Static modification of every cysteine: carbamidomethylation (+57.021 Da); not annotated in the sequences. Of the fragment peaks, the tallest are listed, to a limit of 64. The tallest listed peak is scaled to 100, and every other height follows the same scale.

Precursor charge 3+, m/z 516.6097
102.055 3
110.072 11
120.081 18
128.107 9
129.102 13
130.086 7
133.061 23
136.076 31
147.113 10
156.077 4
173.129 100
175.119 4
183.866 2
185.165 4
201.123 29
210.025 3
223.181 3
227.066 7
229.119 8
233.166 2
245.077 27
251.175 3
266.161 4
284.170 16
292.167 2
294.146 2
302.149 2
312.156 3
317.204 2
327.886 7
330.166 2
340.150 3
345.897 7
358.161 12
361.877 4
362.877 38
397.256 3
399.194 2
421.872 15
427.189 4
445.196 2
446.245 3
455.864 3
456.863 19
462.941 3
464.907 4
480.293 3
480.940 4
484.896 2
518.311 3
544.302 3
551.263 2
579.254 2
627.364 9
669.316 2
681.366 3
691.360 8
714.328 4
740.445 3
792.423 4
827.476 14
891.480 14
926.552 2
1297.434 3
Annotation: 147.113 [y1 +K]; 284.170 [y2 +H]; 397.256 [y3 +I]; 691.360 [y5 +FM(+15.99)]; 891.480 [y7 +SL]; 446.245 [y7++]; 201.123 [b2 +SL]; 330.166 [b3 +E]; 445.196 [b4 +D]; 129.102 [y1-H2O]; 130.086 [y1-NH3]; 266.161 [y2-H2O]; 480.293 [y4-CH4SO]; 627.364 [y5-CH4SO]; 740.445 [y6-CH4SO]; 827.476 [y7-CH4SO]; 926.552 [y8-CH4SO]; 312.156 [b3-H2O]; 173.129 [a2]; 227.066 [int. ED-H2O]; 229.119 [int. DL]; 245.077 [int. ED]; 340.150 [int. LED-H2O]; 358.161 [int. LED]; 102.055 [imm(E)]; 110.072 [imm(H)]; 120.081 [imm(F)]
Best match: SLEDLVSLFM(+15.99)IHK
Reliability: confident, 99%
Formula: C70H114N16O21S; Monoisotopic mass: 1546.8065 Da; Error: +0.5 ppm; Share of listed intensity explained: 59%; Bonds covered: 8 of 12; Source protein: Dynein axonemal heavy chain 3 (DNAH3, Q8TD57); Location: 456-468

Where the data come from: This one is from Homo sapiens. Experimental condition: material: ejaculated spermatozoa. The protease used was trypsin. Note that fragmentation was by HCD.